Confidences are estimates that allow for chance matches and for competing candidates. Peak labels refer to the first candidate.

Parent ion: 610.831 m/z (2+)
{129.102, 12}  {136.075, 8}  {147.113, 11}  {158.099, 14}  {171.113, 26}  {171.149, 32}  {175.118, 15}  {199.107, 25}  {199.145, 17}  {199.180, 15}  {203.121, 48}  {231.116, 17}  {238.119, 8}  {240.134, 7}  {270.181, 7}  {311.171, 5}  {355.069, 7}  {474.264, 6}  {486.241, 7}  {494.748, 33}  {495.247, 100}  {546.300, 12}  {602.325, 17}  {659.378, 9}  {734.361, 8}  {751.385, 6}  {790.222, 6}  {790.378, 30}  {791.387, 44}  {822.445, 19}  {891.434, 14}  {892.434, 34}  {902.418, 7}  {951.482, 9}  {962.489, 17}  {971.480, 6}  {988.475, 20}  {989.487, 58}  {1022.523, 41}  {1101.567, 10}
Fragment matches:
immonium Y 136.08
a2 171.15
y1 175.12
b2 199.15
b3 270.18
y5 546.30
parent-NH3 2+ 602.33
y6 659.38
y7 822.45
y8 951.48
y9 1022.52
Candidate: VVAEYLNGTVR (99%)
PTMs: none | Share of listed intensity explained: 24% | Bond coverage: 6 of 10 | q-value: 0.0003 | Source protein: Large ribosomal subunit protein mL43 (Mrpl43, A0A3L7HY73) | Location: 75-85 | Species: Cricetulus griseus | Observed mass: 1219.647 Da

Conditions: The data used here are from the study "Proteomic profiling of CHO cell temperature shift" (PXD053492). The sample was sourced from Cricetulus griseus. Sample details: strain: CHO-K1 (monoclonal antibody producing); material: cells; medium: SFM-II; treatment: temperature shift to 31 °C. Proteolysis: trypsin. Instrument = Orbitrap Eclipse; fragmentation = HCD.